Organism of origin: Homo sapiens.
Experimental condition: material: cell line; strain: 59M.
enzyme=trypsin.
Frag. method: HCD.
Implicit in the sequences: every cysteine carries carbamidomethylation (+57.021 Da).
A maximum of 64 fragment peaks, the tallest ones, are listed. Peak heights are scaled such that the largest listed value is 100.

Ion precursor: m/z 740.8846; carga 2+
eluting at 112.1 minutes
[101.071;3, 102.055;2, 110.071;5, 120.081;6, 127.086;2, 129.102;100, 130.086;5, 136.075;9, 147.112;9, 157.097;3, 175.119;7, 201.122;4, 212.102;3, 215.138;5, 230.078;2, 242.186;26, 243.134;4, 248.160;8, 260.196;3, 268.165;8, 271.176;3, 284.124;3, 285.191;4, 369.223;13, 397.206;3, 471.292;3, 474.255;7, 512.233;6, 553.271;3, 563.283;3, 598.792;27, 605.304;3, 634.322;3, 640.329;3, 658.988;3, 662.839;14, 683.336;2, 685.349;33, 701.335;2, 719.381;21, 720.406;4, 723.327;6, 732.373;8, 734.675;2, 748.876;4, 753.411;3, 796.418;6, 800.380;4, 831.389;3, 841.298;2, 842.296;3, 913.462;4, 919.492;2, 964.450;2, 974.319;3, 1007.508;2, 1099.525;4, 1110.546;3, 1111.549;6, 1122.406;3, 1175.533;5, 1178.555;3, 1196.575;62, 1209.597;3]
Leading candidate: [Carbamyl]-LKPGEIDPNPETK
Conf.: secure
Could also be: none close
PTMs: carbamylation on the N-terminus
Calculated monoisotopic mass: 1479.7569 Da
Mass error: -1.5 ppm
Share of listed intensity explained: 64%
Taxon: Homo sapiens
Assigned peaks:
- 147.112: y1
- 248.160: y2
- 474.255: y4
- 685.349: y6
- 800.380: y7
- 913.462: y8
- 1099.525: y10
- 1196.575: y11
- 598.792: y11++
- 662.839: y12++
- 157.097: b1
- 285.191: b2
- 796.418: b7
- 1007.508: b9
- 130.086: y1-NH3
- 268.165: b2-NH3
- 129.102: a1
- 732.373: precursor-NH3++
- 212.102: int PN
- 215.138: int EI-CO
- 243.134: int EI
- 284.124: int PGE
- 397.206: int PGEI
- 512.233: int PGEID
- 102.055: Imm-E